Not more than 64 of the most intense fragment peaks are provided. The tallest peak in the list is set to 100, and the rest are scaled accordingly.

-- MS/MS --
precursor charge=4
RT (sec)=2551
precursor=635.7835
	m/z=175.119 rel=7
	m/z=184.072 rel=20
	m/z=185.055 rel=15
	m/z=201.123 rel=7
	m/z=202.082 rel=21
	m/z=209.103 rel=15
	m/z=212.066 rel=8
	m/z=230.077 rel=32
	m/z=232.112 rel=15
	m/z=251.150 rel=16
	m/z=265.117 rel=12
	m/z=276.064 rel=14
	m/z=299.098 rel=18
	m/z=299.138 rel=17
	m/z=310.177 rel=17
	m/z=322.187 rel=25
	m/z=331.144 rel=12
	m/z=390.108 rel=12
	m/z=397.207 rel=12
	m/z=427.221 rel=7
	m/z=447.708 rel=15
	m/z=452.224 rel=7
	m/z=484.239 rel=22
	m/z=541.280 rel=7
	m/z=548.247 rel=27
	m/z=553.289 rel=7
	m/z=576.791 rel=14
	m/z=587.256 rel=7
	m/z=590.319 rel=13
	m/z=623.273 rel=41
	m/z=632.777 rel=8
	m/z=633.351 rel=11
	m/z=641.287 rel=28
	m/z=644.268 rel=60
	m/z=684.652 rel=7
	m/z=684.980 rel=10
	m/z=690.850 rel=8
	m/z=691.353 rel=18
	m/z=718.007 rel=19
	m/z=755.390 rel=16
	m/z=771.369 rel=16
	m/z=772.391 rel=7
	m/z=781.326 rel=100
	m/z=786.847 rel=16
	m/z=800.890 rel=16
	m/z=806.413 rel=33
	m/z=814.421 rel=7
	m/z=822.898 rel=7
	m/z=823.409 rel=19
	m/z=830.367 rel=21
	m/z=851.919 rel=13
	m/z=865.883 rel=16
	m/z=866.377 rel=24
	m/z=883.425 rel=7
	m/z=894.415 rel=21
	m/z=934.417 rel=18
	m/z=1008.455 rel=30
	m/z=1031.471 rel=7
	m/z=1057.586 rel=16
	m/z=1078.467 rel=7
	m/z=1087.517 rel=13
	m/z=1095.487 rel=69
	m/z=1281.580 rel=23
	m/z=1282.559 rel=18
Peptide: NDC[Carbamidomethyl]VALHASSGFWSNIHC[Carbamidomethyl]SSYK
Match probability: 99%
PTMs: carbamidomethylation on C3 and carbamidomethylation on C18 | Chemical formula: C109H158N32O35S2 | Error: +1.6 ppm | Bond coverage: 16 of 21 | From protein: Macrophage mannose receptor 1 (MRC1, P22897)
Peak labels: 202.08 is a_2; 209.10 is int. HA; 212.07 is b_2-H2O; 230.08 is b_2; 251.15 is int. LH; 276.06 is int. DC[Carbamidomethyl]; 310.18 is y_2; 322.19 is int. ALH; 331.14 is int. C[Carbamidomethyl]VA; 390.11 is b_3; 397.21 is y_3; 447.71 is y_7++; 452.22 is int. SNIH; 484.24 is y_4; 548.25 is y_9++; 623.27 is y_16+++; 632.78 is y_10-NH3++; 641.29 is y_10++; 644.27 is y_5; 684.65 is y_18+++; 684.98 is y_18+++ iso1; 781.33 is y_6; 786.85 is y_13++; 830.37 is y_14++; 865.88 is y_15++; 866.38 is y_15++ iso1; 894.42 is y_7; 934.42 is y_16++; 1008.46 is y_8; 1078.47 is y_9-NH3; 1095.49 is y_9; 1281.58 is y_10

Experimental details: The sample was obtained from Homo sapiens. Extracellular vesicles isolated from macrophage culture supernatants, digested and analysed by LC-MS/MS on a Q Exactive. Experimental condition: material: extracellular vesicles from monocyte-derived macrophages. The enzyme used for digestion was trypsin. Fragmentation by HCD.